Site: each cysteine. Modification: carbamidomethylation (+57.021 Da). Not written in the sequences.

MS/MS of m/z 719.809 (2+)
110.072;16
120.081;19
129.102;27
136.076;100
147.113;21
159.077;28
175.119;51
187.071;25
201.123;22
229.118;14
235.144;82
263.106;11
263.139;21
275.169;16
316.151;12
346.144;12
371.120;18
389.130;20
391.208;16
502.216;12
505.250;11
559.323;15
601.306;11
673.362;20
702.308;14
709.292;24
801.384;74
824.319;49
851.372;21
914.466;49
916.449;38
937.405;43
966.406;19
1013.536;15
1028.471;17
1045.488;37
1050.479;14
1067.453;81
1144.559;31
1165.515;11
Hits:
- N(+0.98)ASDLLDSCNNSK	0.98
Chemical formula: C55H91N17O26S
Intensity explained: 28%
Bonds covered: 7 of 12
Order not shown by the fragments: N1-A2, S8-S12
Fragment matches: [(147.113, "y1"), (709.292, "y6"), (824.319, "y7"), (937.405, "y8"), (1050.479, "y9"), (1165.515, "y10"), (187.071, "b2"), (389.130, "b4"), (502.216, "b5"), (129.102, "y1-H2O"), (346.144, "y6-H2O 2+"), (371.120, "b4-H2O"), (159.077, "a2"), (316.151, "internal SDL")]

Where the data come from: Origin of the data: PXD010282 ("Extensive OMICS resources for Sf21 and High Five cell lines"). Species listed for the study: Spodoptera frugiperda and Trichoplusia ni. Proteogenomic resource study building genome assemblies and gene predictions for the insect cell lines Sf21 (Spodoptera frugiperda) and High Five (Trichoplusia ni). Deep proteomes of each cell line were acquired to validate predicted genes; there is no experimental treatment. Protease used: trypsin. Fragment m/z values are singly charged equivalents where a charge could be assigned, and as recorded otherwise.